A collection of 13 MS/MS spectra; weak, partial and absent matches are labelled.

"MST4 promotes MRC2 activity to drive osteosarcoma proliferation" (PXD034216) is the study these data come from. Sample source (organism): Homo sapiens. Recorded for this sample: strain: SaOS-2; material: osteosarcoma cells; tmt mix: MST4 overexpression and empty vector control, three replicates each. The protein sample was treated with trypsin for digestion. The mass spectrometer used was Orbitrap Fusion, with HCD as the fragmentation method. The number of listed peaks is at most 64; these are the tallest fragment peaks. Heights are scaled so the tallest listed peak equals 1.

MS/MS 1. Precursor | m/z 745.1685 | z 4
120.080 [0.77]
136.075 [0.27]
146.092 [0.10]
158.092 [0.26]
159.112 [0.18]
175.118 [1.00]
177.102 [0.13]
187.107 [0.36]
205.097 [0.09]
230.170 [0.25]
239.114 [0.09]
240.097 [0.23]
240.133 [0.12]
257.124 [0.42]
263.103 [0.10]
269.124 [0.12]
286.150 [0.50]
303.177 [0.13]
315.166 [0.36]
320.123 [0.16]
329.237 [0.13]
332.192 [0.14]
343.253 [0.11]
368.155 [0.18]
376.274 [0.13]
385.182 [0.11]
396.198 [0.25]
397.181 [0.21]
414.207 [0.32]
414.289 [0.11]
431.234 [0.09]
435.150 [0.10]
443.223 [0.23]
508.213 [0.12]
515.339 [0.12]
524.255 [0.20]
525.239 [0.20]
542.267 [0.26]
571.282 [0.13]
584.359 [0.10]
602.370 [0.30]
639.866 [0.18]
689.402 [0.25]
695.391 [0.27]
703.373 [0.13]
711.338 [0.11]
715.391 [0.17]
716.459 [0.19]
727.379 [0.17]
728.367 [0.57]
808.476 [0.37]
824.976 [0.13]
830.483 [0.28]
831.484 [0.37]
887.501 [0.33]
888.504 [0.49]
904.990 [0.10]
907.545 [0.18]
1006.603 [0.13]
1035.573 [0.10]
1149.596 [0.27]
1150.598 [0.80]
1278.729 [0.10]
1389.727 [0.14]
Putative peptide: [TMT6plex]-VPPN[Deamidated]GLVVYC[Carbamidomethyl]GTIVTEEGK[TMT6plex]EK[TMT6plex] (prob. 95%)
Neutral mass: 2976.645 Da
Ions assigned:
136.075,imm. Y
230.170,intact tag
329.237,b1
376.274,y1
639.866,y7++
689.402,y8++
695.391,b5
808.476,b6
824.976,y11++
904.990,y12++
907.545,b7
1006.603,b8
1278.729,y7

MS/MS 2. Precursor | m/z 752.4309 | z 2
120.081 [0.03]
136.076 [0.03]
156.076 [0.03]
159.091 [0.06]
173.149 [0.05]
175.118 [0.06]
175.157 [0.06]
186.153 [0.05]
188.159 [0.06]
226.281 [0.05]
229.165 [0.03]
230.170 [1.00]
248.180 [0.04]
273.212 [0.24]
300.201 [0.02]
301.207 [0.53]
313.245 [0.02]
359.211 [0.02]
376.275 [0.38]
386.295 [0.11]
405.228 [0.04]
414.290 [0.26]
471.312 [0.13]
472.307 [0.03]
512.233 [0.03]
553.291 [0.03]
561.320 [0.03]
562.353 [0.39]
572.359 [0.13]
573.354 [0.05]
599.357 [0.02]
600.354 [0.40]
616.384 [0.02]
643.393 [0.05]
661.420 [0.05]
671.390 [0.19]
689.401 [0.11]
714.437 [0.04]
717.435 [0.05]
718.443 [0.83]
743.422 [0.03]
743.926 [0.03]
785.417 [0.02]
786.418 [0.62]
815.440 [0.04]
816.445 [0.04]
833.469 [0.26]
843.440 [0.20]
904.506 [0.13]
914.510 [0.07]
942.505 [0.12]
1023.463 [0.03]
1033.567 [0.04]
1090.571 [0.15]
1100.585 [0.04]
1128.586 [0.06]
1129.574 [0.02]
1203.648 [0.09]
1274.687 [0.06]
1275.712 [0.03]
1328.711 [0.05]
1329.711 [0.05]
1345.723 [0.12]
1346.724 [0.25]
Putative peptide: [TMT6plex]-ALGEAN[Deamidated]GVWK[TMT6plex] (prob. 99%)
Neutral mass: 1502.847 Da
Ions assigned:
159.091,imm. W
230.170,intact tag
273.212,a1
301.207,b1
376.275,y1
386.295,a2
414.290,b2
471.312,b3
562.353,y2
572.359,a4
600.354,b4
643.393,a5
661.420,y3
671.390,b5
718.443,y4
743.422,precursor-H2O++
743.926,precursor-H2O++ isotope
786.418,b6
815.440,a7
816.445,y5-NH3
833.469,y5
843.440,b7
904.506,y6
914.510,a8
942.505,b8
1090.571,y8
1100.585,a9
1128.586,b9
1203.648,y9

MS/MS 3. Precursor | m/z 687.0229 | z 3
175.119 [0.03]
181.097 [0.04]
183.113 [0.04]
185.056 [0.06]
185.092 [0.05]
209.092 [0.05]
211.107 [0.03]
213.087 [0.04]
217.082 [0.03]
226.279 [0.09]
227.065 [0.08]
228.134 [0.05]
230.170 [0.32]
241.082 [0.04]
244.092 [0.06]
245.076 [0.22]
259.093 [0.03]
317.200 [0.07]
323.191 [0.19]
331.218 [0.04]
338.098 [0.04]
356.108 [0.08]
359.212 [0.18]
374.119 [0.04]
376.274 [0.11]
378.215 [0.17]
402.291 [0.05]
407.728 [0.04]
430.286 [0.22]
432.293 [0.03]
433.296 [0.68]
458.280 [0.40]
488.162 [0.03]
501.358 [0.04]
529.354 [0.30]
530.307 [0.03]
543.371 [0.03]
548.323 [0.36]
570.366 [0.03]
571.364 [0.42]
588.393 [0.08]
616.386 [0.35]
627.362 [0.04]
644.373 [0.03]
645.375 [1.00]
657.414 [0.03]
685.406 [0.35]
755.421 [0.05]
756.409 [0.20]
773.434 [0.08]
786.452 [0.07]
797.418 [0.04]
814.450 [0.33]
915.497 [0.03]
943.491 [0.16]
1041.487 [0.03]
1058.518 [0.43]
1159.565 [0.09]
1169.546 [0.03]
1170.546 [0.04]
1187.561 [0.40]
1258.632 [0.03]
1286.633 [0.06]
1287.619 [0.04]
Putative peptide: [TMT6plex]-EVLNEEDEVQPN[Deamidated]GK[TMT6plex] (prob. 99%)
Neutral mass: 2058.047 Da
Ions assigned:
185.092,int PN[Deamidated]-CO
213.087,int PN[Deamidated]
217.082,int ED-CO
227.065,int ED-H2O
228.134,int LN
230.170,intact tag
241.082,int EE-H2O
244.092,int NE
245.076,int ED
259.093,int EE
323.191,y4++
331.218,a1
356.108,int EED-H2O
359.212,b1
374.119,int EED
376.274,y1
430.286,a2
433.296,y2
458.280,b2
488.162,int NEED
543.371,a3
548.323,y3
571.364,b3
627.362,y4-H2O
645.375,y4
657.414,a4
685.406,b4
756.409,y5-NH3
773.434,y5
786.452,a5
797.418,b5-NH3
814.450,b5
915.497,a6
943.491,b6
1041.487,b7-NH3
1058.518,b7
1159.565,a8
1169.546,b8-H2O
1187.561,b8
1258.632,a9
1286.633,b9

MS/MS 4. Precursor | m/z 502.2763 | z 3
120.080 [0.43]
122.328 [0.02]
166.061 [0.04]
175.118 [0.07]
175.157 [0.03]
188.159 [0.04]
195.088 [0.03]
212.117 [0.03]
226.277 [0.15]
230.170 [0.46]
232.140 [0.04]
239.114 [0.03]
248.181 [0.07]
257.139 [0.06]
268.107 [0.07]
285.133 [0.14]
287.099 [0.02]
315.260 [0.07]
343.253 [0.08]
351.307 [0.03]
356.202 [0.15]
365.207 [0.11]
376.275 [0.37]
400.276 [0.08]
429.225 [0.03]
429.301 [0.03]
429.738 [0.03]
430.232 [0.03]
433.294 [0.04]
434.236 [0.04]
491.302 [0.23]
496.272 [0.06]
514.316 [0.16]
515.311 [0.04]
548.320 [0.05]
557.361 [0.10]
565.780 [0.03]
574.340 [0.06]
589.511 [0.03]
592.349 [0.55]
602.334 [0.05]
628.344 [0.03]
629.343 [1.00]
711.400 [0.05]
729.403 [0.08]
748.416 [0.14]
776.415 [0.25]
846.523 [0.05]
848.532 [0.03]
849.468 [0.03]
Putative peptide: [TMT6plex]-LGNDFHTN[Deamidated]K[TMT6plex] (prob. 99%)
Neutral mass: 1503.807 Da
Ions assigned:
120.080,imm. F
230.170,intact tag
239.114,int HT
257.139,int FH-CO
285.133,int FH
287.099,int GND
315.260,a1
343.253,b1
356.202,y4-H2O++
365.207,y4++
376.275,y1
400.276,b2
429.738,y5-H2O++
430.232,y5-NH3++
491.302,y2
496.272,precursor-H2O+++
514.316,b3
574.340,y3-H2O
592.349,y3
629.343,b4
711.400,y4-H2O
729.403,y4
748.416,a5
776.415,b5

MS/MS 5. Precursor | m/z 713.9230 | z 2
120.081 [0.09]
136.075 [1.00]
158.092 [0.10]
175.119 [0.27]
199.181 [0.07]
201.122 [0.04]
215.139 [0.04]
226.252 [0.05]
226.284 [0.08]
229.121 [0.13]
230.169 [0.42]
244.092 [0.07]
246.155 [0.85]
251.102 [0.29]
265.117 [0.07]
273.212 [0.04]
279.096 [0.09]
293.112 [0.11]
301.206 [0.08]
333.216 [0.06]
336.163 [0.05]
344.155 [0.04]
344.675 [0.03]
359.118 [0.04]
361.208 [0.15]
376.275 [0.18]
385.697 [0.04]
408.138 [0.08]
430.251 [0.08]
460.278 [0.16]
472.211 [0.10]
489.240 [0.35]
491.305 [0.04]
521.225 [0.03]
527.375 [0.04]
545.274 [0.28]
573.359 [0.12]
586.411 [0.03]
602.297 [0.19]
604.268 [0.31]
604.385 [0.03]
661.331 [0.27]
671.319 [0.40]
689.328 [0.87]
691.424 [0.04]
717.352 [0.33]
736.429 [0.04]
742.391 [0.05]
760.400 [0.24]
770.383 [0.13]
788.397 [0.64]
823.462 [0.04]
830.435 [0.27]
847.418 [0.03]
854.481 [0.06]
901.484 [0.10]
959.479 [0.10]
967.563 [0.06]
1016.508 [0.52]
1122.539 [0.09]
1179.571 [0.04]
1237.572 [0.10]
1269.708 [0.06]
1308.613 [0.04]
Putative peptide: [TMT6plex]-MVIYSIDK[TMT6plex] (prob. 95%)
Neutral mass: 1425.831 Da
Specificity: one end was not made by the enzyme
Ions assigned:
136.075,imm. Y
230.169,intact tag
333.216,a1
361.208,b1
376.275,y1
460.278,b2
491.305,y2
573.359,b3
604.385,y3
691.424,y4
736.429,b4
823.462,b5
854.481,y5
967.563,y6

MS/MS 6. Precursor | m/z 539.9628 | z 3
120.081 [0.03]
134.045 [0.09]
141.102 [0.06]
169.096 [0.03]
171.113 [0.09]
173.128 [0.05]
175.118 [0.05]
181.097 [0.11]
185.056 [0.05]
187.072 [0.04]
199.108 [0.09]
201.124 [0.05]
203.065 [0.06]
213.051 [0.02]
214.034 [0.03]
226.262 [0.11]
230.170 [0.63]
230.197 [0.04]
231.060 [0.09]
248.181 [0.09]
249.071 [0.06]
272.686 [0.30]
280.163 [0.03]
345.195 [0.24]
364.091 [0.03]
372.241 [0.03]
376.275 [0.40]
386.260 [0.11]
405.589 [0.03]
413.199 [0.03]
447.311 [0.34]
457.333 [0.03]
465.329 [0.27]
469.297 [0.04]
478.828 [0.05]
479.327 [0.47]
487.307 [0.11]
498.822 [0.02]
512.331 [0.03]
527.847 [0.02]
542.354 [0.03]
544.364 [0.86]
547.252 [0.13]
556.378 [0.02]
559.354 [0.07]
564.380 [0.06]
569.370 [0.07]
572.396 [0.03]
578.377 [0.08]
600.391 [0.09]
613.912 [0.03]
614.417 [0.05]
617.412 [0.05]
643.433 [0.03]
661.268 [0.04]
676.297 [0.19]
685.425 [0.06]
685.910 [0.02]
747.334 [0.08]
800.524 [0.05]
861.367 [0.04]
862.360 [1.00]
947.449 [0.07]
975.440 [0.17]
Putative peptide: [TMT6plex]-N[Deamidated]SDEADLVPAK[TMT6plex] (prob. 99%)
Neutral mass: 1616.867 Da
Ions assigned:
141.102,int PA-CO
169.096,int PA
185.056,int SD-H2O
187.072,int AD
203.065,int SD
230.170,intact tag
272.686,y3++
345.195,b1
376.275,y1
447.311,y2
544.364,y3
547.252,b3
643.433,y4
676.297,b4
747.334,b5
862.360,b6
947.449,a7
975.440,b7

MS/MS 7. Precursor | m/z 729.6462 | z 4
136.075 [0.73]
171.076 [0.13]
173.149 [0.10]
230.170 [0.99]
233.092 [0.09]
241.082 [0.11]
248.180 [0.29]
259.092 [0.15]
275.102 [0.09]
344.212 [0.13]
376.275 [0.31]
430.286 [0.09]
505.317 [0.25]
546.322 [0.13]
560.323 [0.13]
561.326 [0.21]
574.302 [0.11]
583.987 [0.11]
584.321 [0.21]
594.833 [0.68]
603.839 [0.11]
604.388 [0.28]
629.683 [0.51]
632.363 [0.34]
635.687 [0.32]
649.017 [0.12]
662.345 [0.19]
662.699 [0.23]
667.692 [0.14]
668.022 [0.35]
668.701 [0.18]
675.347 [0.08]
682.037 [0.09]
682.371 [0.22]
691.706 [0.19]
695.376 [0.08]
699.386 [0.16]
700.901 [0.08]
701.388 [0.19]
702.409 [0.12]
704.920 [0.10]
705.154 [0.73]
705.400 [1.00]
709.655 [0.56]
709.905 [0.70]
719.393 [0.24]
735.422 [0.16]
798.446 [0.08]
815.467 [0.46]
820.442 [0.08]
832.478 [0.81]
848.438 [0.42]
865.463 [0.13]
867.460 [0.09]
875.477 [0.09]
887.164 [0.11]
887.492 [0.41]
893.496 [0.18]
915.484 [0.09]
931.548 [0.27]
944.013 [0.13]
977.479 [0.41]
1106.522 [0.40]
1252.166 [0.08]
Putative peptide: [TMT6plex]-NTETSK[TMT6plex]S[Phospho]PEK[TMT6plex]DVPMVEK[TMT6plex] (prob. 98%)
Neutral mass: 2914.556 Da
Ions assigned:
230.170,intact tag
344.212,b1
376.275,y1
505.317,y2
560.323,b6++
574.302,b3
594.833,b7-H3PO4++
604.388,y3
662.345,b11+++
675.347,b4
699.386,int PEK[TMT6plex]D
705.154,precursor-H3PO4++++
705.400,precursor-H3PO4++++ isotope
735.422,y4
815.467,y10++
832.478,y5
931.548,y6

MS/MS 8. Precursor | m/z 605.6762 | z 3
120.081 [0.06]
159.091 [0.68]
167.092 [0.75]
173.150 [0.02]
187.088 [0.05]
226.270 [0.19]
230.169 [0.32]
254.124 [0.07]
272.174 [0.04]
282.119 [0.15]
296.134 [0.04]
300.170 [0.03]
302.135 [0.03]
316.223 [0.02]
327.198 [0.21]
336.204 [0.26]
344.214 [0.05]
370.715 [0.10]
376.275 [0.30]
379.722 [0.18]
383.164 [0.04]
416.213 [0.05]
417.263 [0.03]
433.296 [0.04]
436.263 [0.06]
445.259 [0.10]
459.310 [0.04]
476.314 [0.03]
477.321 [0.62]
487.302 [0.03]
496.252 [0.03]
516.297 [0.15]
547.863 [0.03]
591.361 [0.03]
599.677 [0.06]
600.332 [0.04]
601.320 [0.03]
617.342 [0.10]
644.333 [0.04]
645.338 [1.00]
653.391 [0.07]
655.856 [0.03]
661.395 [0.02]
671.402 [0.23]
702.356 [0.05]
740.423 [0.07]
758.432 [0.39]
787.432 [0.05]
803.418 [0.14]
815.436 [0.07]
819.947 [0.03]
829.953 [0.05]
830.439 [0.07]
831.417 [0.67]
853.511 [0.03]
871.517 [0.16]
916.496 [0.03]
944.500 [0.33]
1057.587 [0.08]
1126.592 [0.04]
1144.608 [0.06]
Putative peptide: [TMT6plex]-NTAEWLLSH[Carbamidomethyl]TK[TMT6plex] (prob. 90%)
Neutral mass: 1814.007 Da
Ions assigned:
159.091,imm. W
230.169,intact tag
254.124,int SH[Carbamidomethyl]-CO
272.174,int WL-CO
282.119,int SH[Carbamidomethyl]
296.134,int H[Carbamidomethyl]T
300.170,int WL
302.135,int TAE
327.198,y3-H2O++
336.204,y3++
344.214,b1
370.715,y4-H2O++
376.275,y1
379.722,y4++
383.164,int SH[Carbamidomethyl]T
417.263,a2
436.263,y5++
445.259,b2
459.310,y2-H2O
477.321,y2
496.252,int LSH[Carbamidomethyl]T
516.297,b3
599.677,precursor-H2O+++
617.342,a4
645.338,b4
653.391,y3-H2O
671.402,y3
740.423,y4-H2O
758.432,y4
803.418,a5
831.417,b5
853.511,y5-H2O
871.517,y5
944.500,b6
1057.587,b7
1144.608,b8

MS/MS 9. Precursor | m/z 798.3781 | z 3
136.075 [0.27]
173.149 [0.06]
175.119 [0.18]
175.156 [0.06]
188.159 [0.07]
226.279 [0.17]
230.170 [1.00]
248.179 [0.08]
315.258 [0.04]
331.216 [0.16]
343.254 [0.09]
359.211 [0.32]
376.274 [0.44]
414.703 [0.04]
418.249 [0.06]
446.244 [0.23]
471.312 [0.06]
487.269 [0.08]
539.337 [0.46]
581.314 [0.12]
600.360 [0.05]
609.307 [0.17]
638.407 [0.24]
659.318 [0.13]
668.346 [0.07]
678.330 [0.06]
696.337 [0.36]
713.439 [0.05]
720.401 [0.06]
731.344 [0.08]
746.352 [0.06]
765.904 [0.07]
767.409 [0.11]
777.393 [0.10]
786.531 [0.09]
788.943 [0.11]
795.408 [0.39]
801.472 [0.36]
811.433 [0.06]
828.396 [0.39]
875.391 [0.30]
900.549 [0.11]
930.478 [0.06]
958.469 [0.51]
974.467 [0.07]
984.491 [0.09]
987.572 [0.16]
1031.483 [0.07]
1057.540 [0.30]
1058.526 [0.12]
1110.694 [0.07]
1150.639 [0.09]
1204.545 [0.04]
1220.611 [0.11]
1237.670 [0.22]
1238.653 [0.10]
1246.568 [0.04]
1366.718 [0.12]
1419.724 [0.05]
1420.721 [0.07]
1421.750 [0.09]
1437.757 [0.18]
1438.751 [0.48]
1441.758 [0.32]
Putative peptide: [TMT6plex]-AENN[Deamidated]SEVGASGYGVPGPTWDR (prob. 55%); alternatively [TMT6plex]-AEN[Deamidated]NSEVGASGYGVPGPTWDR (prob. 40%)
Localization is not certain.
Neutral mass: 2392.112 Da
Ions assigned (best match):
136.075,imm. Y
175.119,y1
230.170,intact tag
414.703,y7++
659.318,b4
731.344,y6
746.352,b5
828.396,y7
875.391,b6
974.467,b7
984.491,y9
1031.483,b8
1246.568,b11

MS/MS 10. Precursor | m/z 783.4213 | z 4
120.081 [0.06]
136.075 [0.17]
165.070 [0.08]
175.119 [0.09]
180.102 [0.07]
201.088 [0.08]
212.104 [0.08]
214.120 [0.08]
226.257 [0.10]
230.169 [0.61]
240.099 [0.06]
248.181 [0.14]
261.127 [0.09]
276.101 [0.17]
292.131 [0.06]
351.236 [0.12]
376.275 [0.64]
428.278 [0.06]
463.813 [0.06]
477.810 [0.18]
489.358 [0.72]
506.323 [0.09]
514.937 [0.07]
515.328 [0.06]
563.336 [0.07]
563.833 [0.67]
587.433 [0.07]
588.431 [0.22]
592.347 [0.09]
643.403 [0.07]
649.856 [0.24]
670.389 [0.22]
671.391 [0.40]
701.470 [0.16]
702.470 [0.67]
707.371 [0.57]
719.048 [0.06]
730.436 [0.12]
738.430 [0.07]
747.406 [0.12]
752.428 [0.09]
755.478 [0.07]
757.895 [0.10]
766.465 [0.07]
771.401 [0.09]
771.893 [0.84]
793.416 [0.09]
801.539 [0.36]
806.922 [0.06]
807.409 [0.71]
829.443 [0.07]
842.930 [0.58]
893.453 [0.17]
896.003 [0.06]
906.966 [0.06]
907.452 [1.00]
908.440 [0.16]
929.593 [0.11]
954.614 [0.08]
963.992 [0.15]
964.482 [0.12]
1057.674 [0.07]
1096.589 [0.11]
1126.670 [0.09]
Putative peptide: [TMT6plex]-K[TMT6plex]NPGVGN[Deamidated]GDDEAAELM[Oxidation]QQVNVLK[TMT6plex] (prob. 98%)
Neutral mass: 3129.656 Da
Ions assigned:
201.088,int EA
212.104,int NP
214.120,int VN
230.169,intact tag
261.127,int LM[Oxidation]
276.101,int M[Oxidation]Q
351.236,b2++
376.275,y1
428.278,b4++
477.810,b5++
489.358,y2
506.323,b6++
563.833,b7++
587.433,b1
588.431,y3
592.347,b8++
649.856,b9++
701.470,b2
702.470,y4
707.371,b10++
771.893,b11++
801.539,y5
807.409,b12++
842.930,b13++
907.452,b14++
929.593,y6
954.614,b5
963.992,b15++
1126.670,b7

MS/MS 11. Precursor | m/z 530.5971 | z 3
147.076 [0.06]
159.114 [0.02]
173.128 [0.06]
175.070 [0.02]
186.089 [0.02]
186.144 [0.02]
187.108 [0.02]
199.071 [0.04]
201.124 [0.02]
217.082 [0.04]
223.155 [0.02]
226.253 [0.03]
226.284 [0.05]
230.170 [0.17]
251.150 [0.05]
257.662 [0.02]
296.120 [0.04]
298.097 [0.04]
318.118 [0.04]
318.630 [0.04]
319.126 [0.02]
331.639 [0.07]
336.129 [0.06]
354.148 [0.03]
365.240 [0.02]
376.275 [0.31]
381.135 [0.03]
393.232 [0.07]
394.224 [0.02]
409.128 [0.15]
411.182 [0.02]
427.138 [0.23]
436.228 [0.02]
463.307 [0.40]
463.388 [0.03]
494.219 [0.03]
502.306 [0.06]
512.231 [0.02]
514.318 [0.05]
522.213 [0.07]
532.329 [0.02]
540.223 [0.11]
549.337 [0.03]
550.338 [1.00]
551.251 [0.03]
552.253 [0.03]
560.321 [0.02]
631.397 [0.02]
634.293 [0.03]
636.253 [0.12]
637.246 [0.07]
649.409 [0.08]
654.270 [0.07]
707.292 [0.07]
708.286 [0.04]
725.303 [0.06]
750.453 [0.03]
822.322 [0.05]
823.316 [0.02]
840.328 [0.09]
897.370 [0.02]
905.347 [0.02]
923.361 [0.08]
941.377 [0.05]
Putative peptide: EC[Carbamidomethyl]HLNADTVSSK[TMT6plex] (prob. 99%)
Neutral mass: 1588.769 Da
Ions assigned:
147.076,int SS-CO
159.114,int VS-CO
173.128,int TV-CO
175.070,int SS
186.089,int NA
187.108,int VS
199.071,int DT-H2O
201.124,int TV
217.082,int DT
223.155,y2-H2O++
230.170,intact tag
251.150,int HL
298.097,int C[Carbamidomethyl]H
318.630,b5-H2O++
319.126,b5-NH3++
354.148,b6-H2O++
376.275,y1
409.128,b3-H2O
411.182,int C[Carbamidomethyl]HL
427.138,b3
436.228,int HLNA
463.307,y2
512.231,a4
522.213,b4-H2O
532.329,y3-H2O
540.223,b4
550.338,y3
631.397,y4-H2O
636.253,b5-H2O
649.409,y4
654.270,b5
707.292,b6-H2O
725.303,b6
750.453,y5
822.322,b7-H2O
840.328,b7
923.361,b8-H2O
941.377,b8

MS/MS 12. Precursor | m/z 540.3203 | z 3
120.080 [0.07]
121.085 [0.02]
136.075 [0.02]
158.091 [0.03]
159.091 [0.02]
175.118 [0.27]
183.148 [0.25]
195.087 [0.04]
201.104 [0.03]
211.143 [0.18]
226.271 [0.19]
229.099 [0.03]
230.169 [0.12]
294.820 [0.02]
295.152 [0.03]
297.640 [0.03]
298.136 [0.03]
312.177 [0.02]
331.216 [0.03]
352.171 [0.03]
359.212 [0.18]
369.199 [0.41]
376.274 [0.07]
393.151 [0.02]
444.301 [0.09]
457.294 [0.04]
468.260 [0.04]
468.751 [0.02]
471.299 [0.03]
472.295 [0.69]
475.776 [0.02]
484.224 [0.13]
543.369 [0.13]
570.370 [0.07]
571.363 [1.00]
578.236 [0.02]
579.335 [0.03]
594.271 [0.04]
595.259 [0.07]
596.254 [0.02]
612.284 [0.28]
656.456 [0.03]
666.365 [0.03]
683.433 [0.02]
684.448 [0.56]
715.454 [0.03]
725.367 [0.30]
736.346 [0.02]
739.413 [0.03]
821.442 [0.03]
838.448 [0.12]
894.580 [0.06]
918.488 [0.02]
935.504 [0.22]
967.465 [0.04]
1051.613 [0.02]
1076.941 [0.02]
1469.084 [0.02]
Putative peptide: [TMT6plex]-ELVIPLIQN[Deamidated]GHR (prob. 99%)
Neutral mass: 1617.939 Da
Ions assigned:
158.091,y1-NH3
175.118,y1
183.148,int IP-CO
195.087,int GH
211.143,int IP
230.169,intact tag
295.152,y2-NH3
312.177,y2
331.216,a1
352.171,y3-NH3
359.212,b1
369.199,y3
444.301,a2
468.260,y8++
472.295,b2
484.224,y4
543.369,a3
571.363,b3
595.259,y5-NH3
612.284,y5
656.456,a4
684.448,b4
725.367,y6
838.448,y7
894.580,b6
935.504,y8

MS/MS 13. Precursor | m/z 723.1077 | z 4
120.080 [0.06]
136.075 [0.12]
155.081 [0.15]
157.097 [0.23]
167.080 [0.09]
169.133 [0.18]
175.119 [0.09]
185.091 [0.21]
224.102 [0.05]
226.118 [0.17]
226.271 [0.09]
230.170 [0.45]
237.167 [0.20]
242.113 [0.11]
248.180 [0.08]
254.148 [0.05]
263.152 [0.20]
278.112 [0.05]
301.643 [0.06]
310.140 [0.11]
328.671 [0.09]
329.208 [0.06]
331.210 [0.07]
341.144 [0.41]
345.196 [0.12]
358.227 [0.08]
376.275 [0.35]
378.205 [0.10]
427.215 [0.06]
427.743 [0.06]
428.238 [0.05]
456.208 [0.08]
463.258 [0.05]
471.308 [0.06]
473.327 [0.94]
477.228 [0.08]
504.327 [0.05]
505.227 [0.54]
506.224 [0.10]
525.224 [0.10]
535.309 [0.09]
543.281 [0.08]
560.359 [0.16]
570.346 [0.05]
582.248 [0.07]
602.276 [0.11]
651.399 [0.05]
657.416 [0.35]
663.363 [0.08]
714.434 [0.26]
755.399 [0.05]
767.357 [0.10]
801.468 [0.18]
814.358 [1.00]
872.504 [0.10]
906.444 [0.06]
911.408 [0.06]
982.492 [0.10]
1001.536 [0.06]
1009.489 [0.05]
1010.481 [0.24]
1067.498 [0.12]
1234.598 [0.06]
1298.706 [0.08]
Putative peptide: [TMT6plex]-DC[Carbamidomethyl]PPDPVGPSPQDPSLEASGPSPK[TMT6plex] (prob. 90%)
Neutral mass: 2888.402 Da
Ions assigned:
155.081,int GP
157.097,int VG
167.080,int PS-H2O
185.091,int PS
224.102,int GPS-H2O
226.118,int PQ
230.170,intact tag
237.167,y2++
242.113,int GPS
254.148,int PVG
310.140,int PPD
329.208,y4++
341.144,int PQD
345.196,b1
376.275,y1
427.215,int PSLE
427.743,y7-H2O++
428.238,y7-NH3++
473.327,y2
477.228,a2
505.227,b2
560.359,y3
602.276,b3
657.416,y4
714.434,y5
801.468,y6
814.358,b5
872.504,y7
911.408,b6
1001.536,y8
1010.481,b7
1067.498,b8
1298.706,y11